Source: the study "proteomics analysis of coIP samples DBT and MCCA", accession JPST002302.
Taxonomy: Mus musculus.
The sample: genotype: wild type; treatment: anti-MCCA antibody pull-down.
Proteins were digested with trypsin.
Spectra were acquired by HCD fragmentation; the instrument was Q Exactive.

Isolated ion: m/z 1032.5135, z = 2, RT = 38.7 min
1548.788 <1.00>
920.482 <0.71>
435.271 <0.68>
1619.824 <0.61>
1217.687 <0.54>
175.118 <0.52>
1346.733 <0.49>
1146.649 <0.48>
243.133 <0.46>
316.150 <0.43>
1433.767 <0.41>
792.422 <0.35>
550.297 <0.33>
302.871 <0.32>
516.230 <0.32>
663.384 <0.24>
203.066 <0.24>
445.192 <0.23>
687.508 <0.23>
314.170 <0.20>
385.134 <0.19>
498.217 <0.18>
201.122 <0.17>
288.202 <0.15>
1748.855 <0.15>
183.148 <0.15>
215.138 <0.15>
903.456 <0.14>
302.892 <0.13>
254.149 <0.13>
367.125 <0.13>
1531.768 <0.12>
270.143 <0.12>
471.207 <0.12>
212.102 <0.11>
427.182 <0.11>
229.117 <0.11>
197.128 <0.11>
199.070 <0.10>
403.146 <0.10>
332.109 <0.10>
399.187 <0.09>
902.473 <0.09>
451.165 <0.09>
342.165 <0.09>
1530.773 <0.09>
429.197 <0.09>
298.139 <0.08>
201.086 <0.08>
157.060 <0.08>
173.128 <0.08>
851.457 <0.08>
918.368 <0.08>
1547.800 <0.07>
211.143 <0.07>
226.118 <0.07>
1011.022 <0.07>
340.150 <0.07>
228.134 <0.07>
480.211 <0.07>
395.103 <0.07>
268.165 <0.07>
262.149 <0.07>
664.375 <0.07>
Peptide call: SDLEAN(deam)SEALIQEIDFLR (confident, 99%)
Mods: deamidation on N6 | Elemental formula: C89H142N22O34 | Calculated monoisotopic mass: 2063.0059 Da | Precursor mass error: +3.2 ppm | Intensity explained: 77% | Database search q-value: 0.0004 | Order not fixed by the main ion series: S1-D2
Peak annotations: 1548.788 -> y13, 920.482 -> y7, 435.271 -> y3, 1619.824 -> y14, 1217.687 -> y10, 175.118 -> y1, 1346.733 -> y11, 1146.649 -> y9, 243.133 -> int(LE), 316.150 -> b3, 1433.767 -> y12, 792.422 -> y6, 550.297 -> y4, 516.230 -> b5, 663.384 -> y5, 203.066 -> b2, 445.192 -> b4, 314.170 -> int(LEA), 498.217 -> b5-H2O, 201.122 -> int(DL-CO), 288.202 -> y2, 1748.855 -> y15, 215.138 -> int(LE-CO), 903.456 -> y7-NH3, 1531.768 -> y13-NH3, 427.182 -> b4-H2O, 229.117 -> int(DL), 403.146 -> int(EAN(deam)S), 332.109 -> int(N(deam)SE), 902.473 -> y7-H2O, 1530.773 -> y13-H2O, 429.197 -> int(DLEA), 298.139 -> b3-H2O, 201.086 -> int(EA), 918.368 -> b9